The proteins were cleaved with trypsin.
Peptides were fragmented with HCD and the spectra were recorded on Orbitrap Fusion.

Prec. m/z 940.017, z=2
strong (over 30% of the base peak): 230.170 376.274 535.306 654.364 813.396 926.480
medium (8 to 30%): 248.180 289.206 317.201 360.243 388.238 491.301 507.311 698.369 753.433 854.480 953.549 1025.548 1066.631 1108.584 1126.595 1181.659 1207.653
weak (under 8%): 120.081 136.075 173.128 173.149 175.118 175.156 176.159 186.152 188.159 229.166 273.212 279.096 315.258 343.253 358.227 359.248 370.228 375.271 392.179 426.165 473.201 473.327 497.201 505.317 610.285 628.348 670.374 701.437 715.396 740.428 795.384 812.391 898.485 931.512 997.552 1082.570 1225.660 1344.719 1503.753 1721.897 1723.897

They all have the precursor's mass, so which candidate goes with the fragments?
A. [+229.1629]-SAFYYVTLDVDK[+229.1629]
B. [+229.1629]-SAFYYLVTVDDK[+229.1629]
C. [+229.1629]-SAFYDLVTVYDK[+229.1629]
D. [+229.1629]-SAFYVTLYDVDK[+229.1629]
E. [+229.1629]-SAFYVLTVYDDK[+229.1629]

C, i.e. [+229.1629]-SAFYDLVTVYDK[+229.1629]. The b and y ions that match come to 9 for A, 9 for B, 19 for C, 10 for D and 9 for E.

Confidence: firm, 99%
Peak annotations: {"b5": 813.40, "whole tag": 230.17, "y1": 376.27, "b6": 926.48, "b3": 535.31, "y3": 654.36, "b2": 388.24, "y5": 854.48, "b7": 1025.55, "b1": 317.20, "y2": 491.30, "y7": 1066.63, "a2": 360.24, "b4": 698.37, "b8": 1126.60, "b8-H2O": 1108.58, "y6": 953.55, "a3": 507.31, "y4": 753.43, "a1": 289.21, "b9-H2O": 1207.65, "y8": 1181.66, "immonium F": 120.08, "a4": 670.37, "a7": 997.55, "immonium Y": 136.08, "a6": 898.49, "y9": 1344.72, "b11": 1503.75, "int. FYD": 426.17, "b9": 1225.66, "int. AFYD": 497.20, "b2-H2O": 370.23, "b5-H2O": 795.38, "int. YDL": 392.18, "int. YD": 279.10, "y1-NH3": 359.25}